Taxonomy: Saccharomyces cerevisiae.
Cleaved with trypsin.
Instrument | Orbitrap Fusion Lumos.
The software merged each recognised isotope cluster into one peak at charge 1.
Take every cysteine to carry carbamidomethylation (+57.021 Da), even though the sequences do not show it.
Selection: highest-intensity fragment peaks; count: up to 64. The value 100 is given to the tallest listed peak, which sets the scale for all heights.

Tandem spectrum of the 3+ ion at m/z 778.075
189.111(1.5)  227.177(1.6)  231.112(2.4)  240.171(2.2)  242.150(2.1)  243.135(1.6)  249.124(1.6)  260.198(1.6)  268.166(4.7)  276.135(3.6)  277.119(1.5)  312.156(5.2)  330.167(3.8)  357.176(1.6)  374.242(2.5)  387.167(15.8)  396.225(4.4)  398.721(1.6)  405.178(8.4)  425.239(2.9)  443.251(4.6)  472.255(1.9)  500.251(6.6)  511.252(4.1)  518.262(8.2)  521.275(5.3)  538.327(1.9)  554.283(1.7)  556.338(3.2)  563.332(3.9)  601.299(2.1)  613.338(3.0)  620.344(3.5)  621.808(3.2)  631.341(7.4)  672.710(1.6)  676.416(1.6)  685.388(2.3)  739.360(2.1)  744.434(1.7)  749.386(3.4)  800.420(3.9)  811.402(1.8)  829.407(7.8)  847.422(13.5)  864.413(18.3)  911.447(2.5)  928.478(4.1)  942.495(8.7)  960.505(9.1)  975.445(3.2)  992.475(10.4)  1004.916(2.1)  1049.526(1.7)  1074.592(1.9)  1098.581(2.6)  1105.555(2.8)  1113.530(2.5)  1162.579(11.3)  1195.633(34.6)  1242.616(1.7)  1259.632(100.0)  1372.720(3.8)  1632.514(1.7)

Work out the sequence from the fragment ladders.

With a charge of 3+, the precursor at m/z 778.075 amounts to 2331.203 Da as a neutral molecule.

For the y series, read from the C-terminus and start from water plus a proton (19.018):
y2 260.198: +241.180 = a gap, perhaps K + L/I
y3 374.242: +114.044 = N
y4 521.275: +147.033 = M(+15.99)
y5 620.344: +99.069 = V
y6 749.386: +129.042 = E
y7 864.413: +115.027 = D
y8 992.475: +128.062 = Q
y9 1105.555: +113.080 = L/I
y10 1162.579: +57.024 = G
y11 1259.632: +97.053 = P
y12 1372.720: +113.088 = L/I
Interval from the last y ion to the full peptide (MH+): 959.49 = an open gap

Reading the b ions from the N-terminus, with a proton (1.007) as the start:
b2 277.119: +276.112 = a gap, perhaps E + F
b3 405.178: +128.059 = Q
b4 518.262: +113.084 = L/I
b5 631.341: +113.079 = L/I
b7 847.422: +216.081 = a gap, perhaps D + T, or E + S
b8 960.505: +113.083 = L/I

These singly charged ions give only part of the sequence: [276.112]QLL[216.081]LLPGLQDEVM[+15.9949]N[241.180]. Any L could be I.

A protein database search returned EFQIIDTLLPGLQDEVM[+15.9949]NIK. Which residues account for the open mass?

Gap 276.112 -> EF (276.111)
Gap 216.081 -> DT (216.075)
Gap 241.180 -> IK (241.179)
Calculated mass 2331.203 Da; observed 2331.203 Da.

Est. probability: 0.99
Fragment ions: y2 (260.198), y3 (374.242), y4 (521.275), y5 (620.344), y6 (749.386), y7 (864.413), y8 (992.475), y9 (1105.555), y10 (1162.579), y11 (1259.632), y12 (1372.720), b2 (277.119), b3 (405.178), b4 (518.262), b5 (631.341), b7 (847.422), b8 (960.505), y6-CH4SO (685.388), y7-CH4SO (800.420), y8-CH4SO (928.478), y8-NH3 (975.445), y10-CH4SO (1098.581), y11-CH4SO (1195.633), y11-NH3 (1242.616), y11-NH3^2 (621.808), b3-H2O (387.167), b4-H2O (500.251), b5-H2O (613.338), b7-H2O (829.407), b8-H2O (942.495), a2 (249.124), internal-II (227.177), internal-QI (242.150), internal-LPG (268.166), internal-FQ (276.135), internal-IDT-H2O (312.156), internal-IDT (330.167), internal-LQD (357.176), internal-PGLQ (396.225), internal-IIDT (443.251), internal-PGLQD (511.252)